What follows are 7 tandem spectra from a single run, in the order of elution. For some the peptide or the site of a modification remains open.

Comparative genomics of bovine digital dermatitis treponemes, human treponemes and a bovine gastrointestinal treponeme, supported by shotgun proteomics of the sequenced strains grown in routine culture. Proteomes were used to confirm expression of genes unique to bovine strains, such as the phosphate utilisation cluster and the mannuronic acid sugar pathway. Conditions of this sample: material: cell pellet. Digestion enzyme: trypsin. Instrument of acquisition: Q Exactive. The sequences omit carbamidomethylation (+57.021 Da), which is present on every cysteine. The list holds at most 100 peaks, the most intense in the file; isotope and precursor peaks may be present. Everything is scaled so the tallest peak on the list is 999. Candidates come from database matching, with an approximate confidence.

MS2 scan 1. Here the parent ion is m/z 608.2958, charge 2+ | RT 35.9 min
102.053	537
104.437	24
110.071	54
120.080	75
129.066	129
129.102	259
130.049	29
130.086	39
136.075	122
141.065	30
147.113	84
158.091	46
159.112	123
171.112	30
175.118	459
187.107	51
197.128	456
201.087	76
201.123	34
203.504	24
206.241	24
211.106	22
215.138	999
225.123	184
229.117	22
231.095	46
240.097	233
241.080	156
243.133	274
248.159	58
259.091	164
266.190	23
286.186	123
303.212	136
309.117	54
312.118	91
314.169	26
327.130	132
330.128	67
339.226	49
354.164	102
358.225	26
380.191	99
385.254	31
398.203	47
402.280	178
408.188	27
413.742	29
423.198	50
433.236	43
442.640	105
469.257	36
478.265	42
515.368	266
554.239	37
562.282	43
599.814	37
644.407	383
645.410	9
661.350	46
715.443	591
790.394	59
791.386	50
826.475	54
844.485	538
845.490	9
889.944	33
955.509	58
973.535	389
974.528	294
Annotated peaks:
147.113  y1 +K
248.159  y2 +T
433.236  y4 +NA
562.282  y5 +E
661.350  y6 +V
790.394  y7 +E
240.097  b2 +(-17.03)-QQ
327.130  b3 +S
129.102  y1-H2O
130.086  y1-NH3
309.117  b3-H2O
408.188  b4-H2O
Ranking:
#1 (-17.03)-QQSVEVENATK, probability 0.90
Mass error: -0.7 ppm; Matched intensity: 12%; Source protein: Uncharacterized protein (HMPREF9195_00429, A0AA87NTM1); Measured neutral mass: 1214.577 Da
Further peaks fit a co-eluting peptide: ELEEAELVKR [z=2] - y1 175.118, b2 243.133, y2 303.212, y3 402.280, y4 515.368, y5 644.407, y6 715.443, y7 844.485, y8 973.535

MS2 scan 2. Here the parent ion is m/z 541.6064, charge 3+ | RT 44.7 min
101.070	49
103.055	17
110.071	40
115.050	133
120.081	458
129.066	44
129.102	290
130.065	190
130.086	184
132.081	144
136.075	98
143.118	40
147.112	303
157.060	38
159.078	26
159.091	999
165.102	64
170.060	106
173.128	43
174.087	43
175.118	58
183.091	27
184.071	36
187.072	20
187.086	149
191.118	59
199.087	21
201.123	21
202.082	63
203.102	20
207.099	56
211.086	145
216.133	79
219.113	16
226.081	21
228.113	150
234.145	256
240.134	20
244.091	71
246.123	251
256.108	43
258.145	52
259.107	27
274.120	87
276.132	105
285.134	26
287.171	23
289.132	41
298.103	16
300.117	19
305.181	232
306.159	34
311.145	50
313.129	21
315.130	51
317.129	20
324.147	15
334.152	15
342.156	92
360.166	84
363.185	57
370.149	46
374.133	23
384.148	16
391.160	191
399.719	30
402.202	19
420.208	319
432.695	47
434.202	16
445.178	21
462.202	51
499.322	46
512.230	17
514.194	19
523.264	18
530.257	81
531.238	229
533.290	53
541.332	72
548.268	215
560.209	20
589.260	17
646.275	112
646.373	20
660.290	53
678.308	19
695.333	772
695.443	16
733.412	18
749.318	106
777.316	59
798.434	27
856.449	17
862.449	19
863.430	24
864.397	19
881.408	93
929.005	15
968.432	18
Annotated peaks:
147.112  y1 +K
363.185  y3 +SE
533.290  y5 +GI
646.373  y6 +I
733.412  y7 +S
589.260  b5
646.275  b6 +G
777.316  b7 +M
129.102  y1-H2O
130.086  y1-NH3
258.145  y2-H2O
130.065  y2-NH3 2+
315.130  b6-NH3 2+
749.318  a7
Ranking:
#1 RSSEEGMISIGISEK, probability 0.90
Mass error: -0.5 ppm; Matched intensity: 17%; Source protein: Beta sliding clamp (HMPREF9195_00790, A0AA87TFA2); Measured neutral mass: 1621.797 Da
Further peaks fit a co-eluting peptide: GGSWFQDASK [z=2] - b2 115.050, b3 202.082, y2 234.145, y3 305.181, y4 420.208, y5 548.268, y6 695.333, y7 881.408

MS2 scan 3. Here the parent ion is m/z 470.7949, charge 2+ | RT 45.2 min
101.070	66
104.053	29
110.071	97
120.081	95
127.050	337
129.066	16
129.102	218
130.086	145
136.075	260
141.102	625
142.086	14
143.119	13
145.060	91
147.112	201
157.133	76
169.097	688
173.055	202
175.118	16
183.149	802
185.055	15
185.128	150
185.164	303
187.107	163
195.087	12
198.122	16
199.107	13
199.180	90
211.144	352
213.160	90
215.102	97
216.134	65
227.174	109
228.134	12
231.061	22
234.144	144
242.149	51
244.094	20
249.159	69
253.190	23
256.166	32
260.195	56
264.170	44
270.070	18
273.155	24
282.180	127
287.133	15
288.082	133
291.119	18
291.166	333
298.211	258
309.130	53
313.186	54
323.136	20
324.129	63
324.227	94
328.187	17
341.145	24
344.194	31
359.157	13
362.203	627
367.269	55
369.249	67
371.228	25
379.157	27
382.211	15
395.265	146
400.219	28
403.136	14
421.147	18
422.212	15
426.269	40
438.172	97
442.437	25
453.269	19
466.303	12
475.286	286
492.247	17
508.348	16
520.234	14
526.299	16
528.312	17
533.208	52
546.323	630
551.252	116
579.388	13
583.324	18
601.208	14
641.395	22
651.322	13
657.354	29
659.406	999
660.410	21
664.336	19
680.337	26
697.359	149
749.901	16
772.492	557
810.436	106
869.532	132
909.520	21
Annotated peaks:
147.112  y1 +K
234.144  y2 +S
291.166  y3 +G
362.203  y4 +A
475.286  y5 +I
546.323  y6 +A
659.406  y7 +L
772.492  y8 +I
169.097  b2 +AP
282.180  b3 +I
395.265  b4 +L
466.303  b5 +A
579.388  b6 +I
129.102  y1-H2O
130.086  y1-NH3
216.134  y2-H2O
273.155  y3-H2O
344.194  y4-H2O
528.312  y6-H2O
641.395  y7-H2O
426.269  y9-H2O 2+
264.170  b3-H2O
141.102  a2
367.269  a4
101.070  int AG-CO
127.050  int GS-H2O
129.066  int AG
145.060  int GS
157.133  int LA-CO
183.149  int PI-CO
185.128  int LA
199.180  int IL-CO
211.144  int PI
227.174  int IL
242.149  int IAG
256.166  int AIA
298.211  int ILA
313.186  int AIAG
324.227  int PIL
369.249  int LAIA
508.348  int PILAI
660.410  y7 isotope
Ranking:
#1 APILAIAGSK, probability 0.99
Mass error: -0.1 ppm; Matched intensity: 74%; Source protein: Peptidase S9 prolyl oligopeptidase catalytic domain-containing protein (HMPREF9195_01366, A0AA87NQJ8); Measured neutral mass: 939.575 Da

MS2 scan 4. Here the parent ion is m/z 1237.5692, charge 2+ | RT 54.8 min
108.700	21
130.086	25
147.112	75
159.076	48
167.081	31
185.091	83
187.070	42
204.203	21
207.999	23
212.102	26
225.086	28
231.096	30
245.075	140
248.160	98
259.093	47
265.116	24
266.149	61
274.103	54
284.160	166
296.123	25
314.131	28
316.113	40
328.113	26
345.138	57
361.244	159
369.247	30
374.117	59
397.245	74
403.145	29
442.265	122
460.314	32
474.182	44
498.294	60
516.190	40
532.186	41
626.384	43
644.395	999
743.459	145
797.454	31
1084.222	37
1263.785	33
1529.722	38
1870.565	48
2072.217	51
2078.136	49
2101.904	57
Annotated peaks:
147.112  y1 +K
248.160  y2 +T
361.244  y3 +L
460.314  y4 +V
644.395  y6 +PS
743.459  y7 +V
159.076  b2 +AS
345.138  b4 +AD
474.182  b5 +E
130.086  y1-NH3
626.384  y6-H2O
212.102  b3-H2O
167.081  int PS-H2O
185.091  int PS
187.070  int AD
231.096  int TE
245.075  int DE
259.093  int EE
265.116  int TY
266.149  int VPS-H2O
274.103  int SAD
284.160  int VPS
316.113  int ADE
374.117  int DEE
397.245  int PSVL
403.145  int SADE
498.294  int PSVLT
Ranking:
#1 ASADEESSTETTETYEVPSVLTK, probability 0.90
Mass error: +0.3 ppm; Matched intensity: 78%; Source protein: Uncharacterized protein (HMPREF9195_01592, A0AA87TG80); Measured neutral mass: 2473.124 Da

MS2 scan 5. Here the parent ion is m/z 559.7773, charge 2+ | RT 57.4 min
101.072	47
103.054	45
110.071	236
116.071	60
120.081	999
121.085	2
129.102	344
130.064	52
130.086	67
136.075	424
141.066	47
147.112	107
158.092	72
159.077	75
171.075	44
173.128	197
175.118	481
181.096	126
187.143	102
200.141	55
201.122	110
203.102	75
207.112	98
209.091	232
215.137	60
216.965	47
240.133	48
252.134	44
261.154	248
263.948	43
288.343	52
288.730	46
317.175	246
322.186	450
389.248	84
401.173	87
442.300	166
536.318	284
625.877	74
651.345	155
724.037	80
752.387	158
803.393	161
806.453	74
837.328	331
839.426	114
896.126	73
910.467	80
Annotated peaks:
175.118  y1 +R
389.248  y3 +TL
536.318  y4 +F
651.345  y5 +D
752.387  y6 +T
839.426  y7 +S
910.467  y8 +A
209.091  b2 +(-17.03)-QP
158.092  y1-NH3
317.175  y5-H2O 2+
181.096  a2
252.134  a3
141.066  int AS-H2O
159.077  int AS
187.143  int TL-CO
215.137  int TL
101.072  immonium Q
120.081  immonium F
121.085  immonium F isotope
Ranking:
#1 (-17.03)-QPASTDFTLR, probability 0.99
Mass error: -0.3 ppm; Matched intensity: 47%; Source protein: biotin--[biotin carboxyl-carrier protein] ligase (HMPREF9195_01810, A0AA87NPS2); Measured neutral mass: 1117.540 Da

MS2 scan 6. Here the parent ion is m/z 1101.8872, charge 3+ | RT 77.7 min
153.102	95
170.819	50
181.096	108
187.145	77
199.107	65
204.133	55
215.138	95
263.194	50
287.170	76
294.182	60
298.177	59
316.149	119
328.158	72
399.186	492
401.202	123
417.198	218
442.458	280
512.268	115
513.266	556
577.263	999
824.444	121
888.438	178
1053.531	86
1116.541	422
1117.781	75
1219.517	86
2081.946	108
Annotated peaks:
204.133  y2 +GK
577.263  y5 +PEM(+15.99)
888.438  y8 +PTI
1116.541  y10 +PM
316.149  b3 +SDI
417.198  b4 +T
287.170  y3-CH4SO
513.266  y5-CH4SO
824.444  y8-CH4SO
399.186  b4-H2O
512.268  b5-H2O
181.096  int TP-H2O
187.145  int IT-CO
199.107  int TP
215.138  int IT
298.177  int PLS
328.158  int QAQ
Ranking:
#1 SDITITDPLSQGILAQAQYATPMPTIPEM(+15.99)GK, probability 0.60
Measured neutral mass: 3302.640 Da

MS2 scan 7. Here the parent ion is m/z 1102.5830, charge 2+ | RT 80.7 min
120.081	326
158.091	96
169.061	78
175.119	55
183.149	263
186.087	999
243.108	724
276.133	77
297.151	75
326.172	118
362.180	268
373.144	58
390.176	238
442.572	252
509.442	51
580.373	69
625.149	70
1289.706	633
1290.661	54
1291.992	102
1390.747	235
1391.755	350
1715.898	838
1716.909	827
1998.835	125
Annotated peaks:
175.119  y1 +R
1289.706  y11
1390.747  y12 +T
186.087  b2 +NA
243.108  b3 +G
390.176  b4 +F
169.061  b2-NH3
158.091  a2
362.180  a4
276.133  int AGF
326.172  int PID
120.081  immonium F
1391.755  y12 isotope
Ranking:
#1 NAGFVPIDTPALEYSEVLLR, probability 0.90
Mass error: -0.5 ppm; Matched intensity: 60%; Source protein: Histidine--tRNA ligase (hisS, A0AA87NP12); Measured neutral mass: 2203.151 Da